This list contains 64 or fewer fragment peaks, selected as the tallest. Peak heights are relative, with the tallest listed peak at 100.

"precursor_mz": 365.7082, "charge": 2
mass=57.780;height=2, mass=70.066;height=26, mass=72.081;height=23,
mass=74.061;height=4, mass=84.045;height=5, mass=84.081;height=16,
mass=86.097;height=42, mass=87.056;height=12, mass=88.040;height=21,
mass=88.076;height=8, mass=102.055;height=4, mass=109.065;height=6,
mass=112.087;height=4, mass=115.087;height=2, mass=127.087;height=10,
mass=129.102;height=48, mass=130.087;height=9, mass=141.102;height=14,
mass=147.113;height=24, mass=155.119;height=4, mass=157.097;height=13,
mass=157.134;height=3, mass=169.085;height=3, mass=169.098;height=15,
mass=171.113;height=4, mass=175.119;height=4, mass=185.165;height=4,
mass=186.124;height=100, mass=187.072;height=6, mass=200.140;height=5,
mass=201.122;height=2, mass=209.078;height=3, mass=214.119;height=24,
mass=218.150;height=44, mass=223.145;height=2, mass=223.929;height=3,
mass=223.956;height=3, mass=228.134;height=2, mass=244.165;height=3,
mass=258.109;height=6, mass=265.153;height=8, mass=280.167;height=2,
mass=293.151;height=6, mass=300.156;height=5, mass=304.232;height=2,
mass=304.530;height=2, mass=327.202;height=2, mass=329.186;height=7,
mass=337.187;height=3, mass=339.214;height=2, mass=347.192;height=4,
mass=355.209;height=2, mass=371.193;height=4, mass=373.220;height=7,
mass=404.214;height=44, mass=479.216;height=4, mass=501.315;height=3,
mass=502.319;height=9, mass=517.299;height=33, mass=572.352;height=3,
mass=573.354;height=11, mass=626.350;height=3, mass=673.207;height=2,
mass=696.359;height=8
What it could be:
- NVLGEAK (firm)
Mods: none
Mass error: -0.4 ppm
Share of listed intensity explained: 67%
Cleavages seen: 5 of 6
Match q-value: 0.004
Organism: Staphylococcus aureus
Neutral mass: 729.402 Da
Specificity: one end was not made by the enzyme
Identified fragments: immonium V at 72.08, immonium E-18 at 84.05, immonium K-17 at 84.08, immonium L/I at 86.10, a1 at 87.06, immonium E at 102.06, y1-18 at 129.10, y1-17 at 130.09, y1 at 147.11, int. LG at 171.11, a2 at 186.12, int. GE at 187.07, y2-18 at 200.14, y2-17 at 201.12, b2 at 214.12, y2 at 218.15, int. GEA at 258.11, int. LGE at 300.16, b3 at 327.20, y3-18 at 329.19, y3 at 347.19, int. LGEA at 371.19, y4 at 404.21, y5 at 517.30

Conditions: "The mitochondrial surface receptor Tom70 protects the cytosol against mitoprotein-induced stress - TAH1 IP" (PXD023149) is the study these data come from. The sample is from Saccharomyces cerevisiae. Proteins were cut into peptides with trypsin. Which instrument? Q Exactive HF. Note that fragments of known charge are reported as if singly charged.